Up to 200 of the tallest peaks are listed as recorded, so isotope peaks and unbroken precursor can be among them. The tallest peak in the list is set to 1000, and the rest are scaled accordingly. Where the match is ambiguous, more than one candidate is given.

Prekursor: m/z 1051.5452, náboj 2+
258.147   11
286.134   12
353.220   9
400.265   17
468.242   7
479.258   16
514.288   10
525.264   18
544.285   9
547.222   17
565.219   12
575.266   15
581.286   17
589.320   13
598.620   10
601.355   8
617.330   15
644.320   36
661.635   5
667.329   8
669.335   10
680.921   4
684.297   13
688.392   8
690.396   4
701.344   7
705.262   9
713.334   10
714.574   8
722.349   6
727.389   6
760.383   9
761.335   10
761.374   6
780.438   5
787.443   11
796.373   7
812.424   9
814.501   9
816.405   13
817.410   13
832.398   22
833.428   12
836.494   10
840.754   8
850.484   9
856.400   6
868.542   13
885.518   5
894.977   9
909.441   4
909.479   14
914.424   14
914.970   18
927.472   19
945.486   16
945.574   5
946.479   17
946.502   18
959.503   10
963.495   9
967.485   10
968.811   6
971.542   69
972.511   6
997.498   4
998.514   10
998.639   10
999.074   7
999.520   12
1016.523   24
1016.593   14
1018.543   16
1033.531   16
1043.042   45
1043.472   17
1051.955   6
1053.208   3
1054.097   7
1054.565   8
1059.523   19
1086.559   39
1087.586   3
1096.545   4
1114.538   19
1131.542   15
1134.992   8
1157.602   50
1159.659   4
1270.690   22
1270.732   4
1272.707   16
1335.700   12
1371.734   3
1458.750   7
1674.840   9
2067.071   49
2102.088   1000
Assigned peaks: {"589.320": "y5", "688.392": "y6 +V", "787.443": "y7 +V", "971.542": "y9 +PS", "1086.559": "y10 +D", "1157.602": "y11 +A", "1270.690": "y12 +L", "1371.734": "y13 +T", "1458.750": "y14 +S", "1674.840": "y16 +DT", "258.147": "b3 +LGS", "644.320": "b7", "832.398": "b9 +ST", "945.486": "b10 +L", "1016.523": "b11 +A", "1131.542": "b12 +D", "353.220": "b4-H2O", "525.264": "b6-H2O", "713.334": "b8-H2O", "927.472": "b10-H2O", "998.514": "b11-H2O", "1043.042": "p-NH3²⁺", "2102.088": "p", "999.520": "b11-H2O+i"}
Best hit: LGSLGDTSTLADPSVVDDLVK (prob. 90%)
Modifications: none; Matched intensity: 66%; Bond coverage: 11 of 20; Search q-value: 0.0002; Precursor neutral mass: 2101.076 Da; Termini: one end was not made by the enzyme

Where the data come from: This one is from Caulobacter vibrioides NA1000. Caulobacter vibrioides strains with mutated or truncated PcoB (outer membrane copper transporter) and PcoA were compared by proteomics of periplasmic/outer membrane fractions. The study asks how the PcoB N-terminal domain affects PcoA and PcoB abundance and stability. Conditions of this sample: strain: NA1000; medium: PYE. The sample was digested using trypsin. Tandem mass spectra were obtained on timsTOF Pro.